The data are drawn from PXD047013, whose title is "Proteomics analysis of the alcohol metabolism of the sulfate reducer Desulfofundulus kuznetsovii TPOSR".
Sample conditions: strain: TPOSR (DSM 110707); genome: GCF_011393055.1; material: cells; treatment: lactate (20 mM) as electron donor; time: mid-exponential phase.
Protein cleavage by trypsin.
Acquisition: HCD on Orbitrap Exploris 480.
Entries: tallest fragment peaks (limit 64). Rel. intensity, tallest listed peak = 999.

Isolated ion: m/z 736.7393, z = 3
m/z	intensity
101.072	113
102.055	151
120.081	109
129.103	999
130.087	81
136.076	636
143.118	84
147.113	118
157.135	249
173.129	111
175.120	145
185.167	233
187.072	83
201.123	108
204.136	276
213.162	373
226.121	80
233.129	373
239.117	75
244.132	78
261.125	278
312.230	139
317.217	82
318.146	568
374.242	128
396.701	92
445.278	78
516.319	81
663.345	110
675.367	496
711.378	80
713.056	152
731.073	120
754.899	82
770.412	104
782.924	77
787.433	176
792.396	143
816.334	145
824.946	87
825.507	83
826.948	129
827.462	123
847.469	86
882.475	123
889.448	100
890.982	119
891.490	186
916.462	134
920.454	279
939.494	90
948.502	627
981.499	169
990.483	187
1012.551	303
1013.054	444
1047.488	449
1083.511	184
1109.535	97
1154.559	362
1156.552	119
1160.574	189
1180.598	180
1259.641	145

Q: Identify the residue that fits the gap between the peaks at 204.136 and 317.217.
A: Peak-to-peak difference 113.081; matches leucine or isoleucine (L/I), residue mass 113.084.

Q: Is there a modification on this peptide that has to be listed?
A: No, there is none to report.

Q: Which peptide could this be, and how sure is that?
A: ALKDQLRPQLEEAAEAAGLGK 99%

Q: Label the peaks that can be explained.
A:
129.103: y1-H2O
948.502: y18^2
675.367: y19^3
1013.054: y19^2 iso1
1012.551: y19^2
204.136: y2
157.135: a2
891.490: y17^2 iso1
787.433: y9
713.056: y20^3
102.055: imm E
916.462: y10
826.948: y16^2
374.242: y4
882.475: b16^2
731.073: parent-NH3^3
890.982: y17^2
147.113: y1
101.072: imm Q
770.412: y15^2
939.494: y18-H2O^2
825.507: b7
317.217: y3
130.087: y1-NH3
516.319: y6
711.378: b12^2
445.278: y5
Probable co-eluting peptide: VIVIGGGDVAMDVAR (2+), giving y1 175.120, b2 213.162, b3 312.230, y11 1047.488, y12 1160.574, y13 1259.641